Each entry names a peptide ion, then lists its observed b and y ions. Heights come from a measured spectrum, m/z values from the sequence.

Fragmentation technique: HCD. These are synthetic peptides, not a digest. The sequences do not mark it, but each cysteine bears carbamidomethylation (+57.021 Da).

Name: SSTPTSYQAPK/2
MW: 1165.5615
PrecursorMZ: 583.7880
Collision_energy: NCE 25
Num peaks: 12
175.071 4 b_2
244.166 6 y_2
276.119 2 b_3
315.203 4 y_3
443.261 1 y_4
446.232 100 y_8^2
496.756 35 y_9^2
606.325 4 y_5
693.357 7 y_6
794.404 7 y_7
891.457 71 y_8
992.505 6 y_9

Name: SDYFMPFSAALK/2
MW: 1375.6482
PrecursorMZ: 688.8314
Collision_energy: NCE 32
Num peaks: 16
147.113 5 y_1
203.066 12 b_2
260.197 4 y_2
331.234 8 y_3
366.130 56 b_3
367.216 6 y_7^2
402.271 6 y_4
432.736 2 y_8^2
489.303 9 y_5
513.198 12 b_4
636.372 5 y_6
644.238 2 b_5
733.424 100 y_7
864.465 36 y_8
1011.533 19 y_9
1174.597 3 y_10

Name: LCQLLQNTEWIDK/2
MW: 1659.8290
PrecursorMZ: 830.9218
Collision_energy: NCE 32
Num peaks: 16
147.113 15 y_1
262.140 54 y_2
274.122 75 b_2
375.224 28 y_3
402.181 100 b_3
515.265 40 b_4
561.303 47 y_4
628.349 9 b_5
690.346 15 y_5
756.407 2 b_6
791.393 24 y_6
905.436 48 y_7
1033.495 55 y_8
1146.579 82 y_9
1259.663 43 y_10
1387.722 32 y_11

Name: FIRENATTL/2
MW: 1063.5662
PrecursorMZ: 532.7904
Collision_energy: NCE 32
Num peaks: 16
132.102 48 y_1
233.150 100 y_2
261.160 6 b_2
330.677 9 b_5^2
366.195 6 b_6^2
402.714 4 y_7^2
416.719 6 b_7^2
417.261 12 b_3
467.243 2 b_8^2
546.303 7 b_4
660.346 38 b_5
731.383 83 b_6
804.421 69 y_7
832.431 85 b_7
917.505 2 y_8
933.479 34 b_8